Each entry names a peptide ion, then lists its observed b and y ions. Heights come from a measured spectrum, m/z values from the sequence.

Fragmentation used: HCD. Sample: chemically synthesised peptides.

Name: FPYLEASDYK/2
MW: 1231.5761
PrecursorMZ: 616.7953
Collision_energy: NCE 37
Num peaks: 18
147.113 39 y(1)
245.128 34 b(2)
310.176 100 y(2)
408.192 14 b(3)
425.203 19 y(3)
512.235 28 y(4)
521.276 5 b(4)
543.261 8 y(9) 2+
583.272 42 y(5)
650.318 3 b(5)
712.315 41 y(6)
721.356 2 b(6)
808.388 1 b(7)
825.399 59 y(7)
923.415 3 b(8)
988.462 47 y(8)
1085.515 7 y(9)
1086.478 4 b(9)

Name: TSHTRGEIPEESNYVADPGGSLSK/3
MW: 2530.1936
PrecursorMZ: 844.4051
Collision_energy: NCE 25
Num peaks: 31
234.145 6 y(2)
323.182 3 y(7) 2+
441.725 10 b(8) 2+
490.251 5 b(9) 2+
548.304 4 y(6)
554.773 11 b(10) 2+
604.301 4 y(12) 2+
619.294 26 b(11) 2+
645.357 100 y(7)
662.810 18 b(12) 2+
712.339 3 y(14) 2+
719.831 53 b(13) 2+
760.384 29 y(8)
769.359 14 b(7)
801.363 75 b(14) 2+
825.386 32 y(16) 2+
831.421 84 y(9)
850.897 46 b(15) 2+
882.443 76 b(8)
886.416 20 b(16) 2+
930.489 49 y(10)
943.929 25 b(17) 2+
946.450 4 y(18) 2+
1093.552 19 y(11)
1103.535 5 y(21) 2+
1108.538 6 b(10)
1207.595 9 y(12)
1237.581 7 b(11)
1294.627 8 y(13)
1324.613 5 b(12)
1438.656 4 b(13)

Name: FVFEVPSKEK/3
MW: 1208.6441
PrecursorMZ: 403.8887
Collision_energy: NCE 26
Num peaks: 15
147.113 7 y(1)
247.144 19 b(2)
276.155 2 y(2)
294.671 11 y(5) 2+
344.205 5 y(6) 2+
394.213 3 b(3)
404.250 100 y(3)
408.727 1 y(7) 2+
482.261 30 y(8) 2+
491.282 6 y(4)
523.255 3 b(4)
531.795 7 y(9) 2+
588.335 66 y(5)
687.404 22 y(6)
816.446 10 y(7)

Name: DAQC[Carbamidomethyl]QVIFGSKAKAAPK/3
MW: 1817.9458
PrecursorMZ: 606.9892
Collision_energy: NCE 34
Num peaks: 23
147.113 23 y(1)
187.071 63 b(2)
244.166 100 y(2)
315.130 19 b(3)
315.203 14 y(3)
386.240 13 y(4)
400.753 7 y(8) 2+
429.264 23 y(9) 2+
475.161 8 b(4)
502.798 54 y(10) 2+
514.335 7 y(5)
559.340 49 y(11) 2+
585.372 21 y(6)
608.874 35 y(12) 2+
672.904 30 y(13) 2+
713.467 9 y(7)
752.919 71 y(14) 2+
800.499 9 y(8)
816.948 13 y(15) 2+
857.520 53 y(9)
1004.589 53 y(10)
1117.673 34 y(11)
1216.741 8 y(12)

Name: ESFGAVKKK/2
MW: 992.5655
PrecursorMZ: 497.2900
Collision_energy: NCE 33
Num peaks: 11
147.113 66 y(1)
217.082 25 b(2)
275.208 45 y(2)
389.253 27 y(7) 2+
403.303 35 y(3)
432.769 24 y(8) 2+
502.371 28 y(4)
573.408 17 y(5)
630.430 100 y(6)
777.498 45 y(7)
847.467 18 b(8)

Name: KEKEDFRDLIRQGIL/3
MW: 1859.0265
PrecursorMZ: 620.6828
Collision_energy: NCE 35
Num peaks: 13
132.102 16 y(1)
245.186 7 y(2)
258.145 5 b(2)
467.243 4 b(7) 2+
542.335 4 y(9) 2+
615.870 100 y(10) 2+
630.309 11 b(5)
673.383 5 y(11) 2+
737.904 13 y(12) 2+
801.952 38 y(13) 2+
812.535 7 y(7)
866.473 53 y(14) 2+
927.562 5 y(8)

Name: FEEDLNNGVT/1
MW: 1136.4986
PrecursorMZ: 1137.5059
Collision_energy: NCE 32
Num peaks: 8
277.118 100 b(2)
390.198 6 y(4)
406.161 32 b(3)
521.188 77 b(4)
634.272 16 b(5)
748.315 13 b(6)
862.358 6 b(7)
919.379 19 b(8)

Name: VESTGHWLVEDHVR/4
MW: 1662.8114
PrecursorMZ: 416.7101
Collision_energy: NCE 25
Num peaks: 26
175.119 7 y(1)
206.127 7 y(3) 2+
229.118 23 b(2)
263.640 10 y(4) 2+
274.187 7 y(2)
328.162 7 y(5) 2+
377.696 10 y(6) 2+
397.540 7 y(9) 3+
411.246 13 y(3)
416.548 16 y(10) 3+
434.238 7 y(7) 2+
450.230 14 y(11) 3+
479.241 100 y(12) 3+
522.255 11 y(13) 3+
526.273 18 y(4)
527.277 15 y(8) 2+
595.807 9 y(9) 2+
611.278 1 b(6)
624.318 18 y(10) 2+
655.316 35 y(5)
674.841 10 y(11) 2+
718.357 5 y(12) 2+
754.384 17 y(6)
867.468 7 y(7)
910.442 1 b(8)
1053.548 5 y(8)

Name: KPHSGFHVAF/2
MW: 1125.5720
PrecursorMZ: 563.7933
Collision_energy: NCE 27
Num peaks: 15
166.086 32 y(1)
226.155 42 b(2)
237.123 31 y(2)
396.201 75 b(7) 2+
445.735 88 b(8) 2+
451.219 16 y(8) 2+
473.251 8 y(4)
481.254 100 b(9) 2+
499.746 16 y(9) 2+
654.336 6 b(6)
764.373 13 y(7)
791.395 31 b(7)
890.463 13 b(8)
901.432 40 y(8)
998.484 15 y(9)

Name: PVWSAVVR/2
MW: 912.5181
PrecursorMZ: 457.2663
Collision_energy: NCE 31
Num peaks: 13
175.119 7 y(1)
197.128 29 b(2)
274.187 1 y(2)
359.206 1 y(6) 2+
373.256 2 y(3)
383.208 2 b(3)
444.293 6 y(4)
470.240 1 b(4)
531.325 28 y(5)
541.277 1 b(5)
640.345 1 b(6)
717.404 100 y(6)
816.473 20 y(7)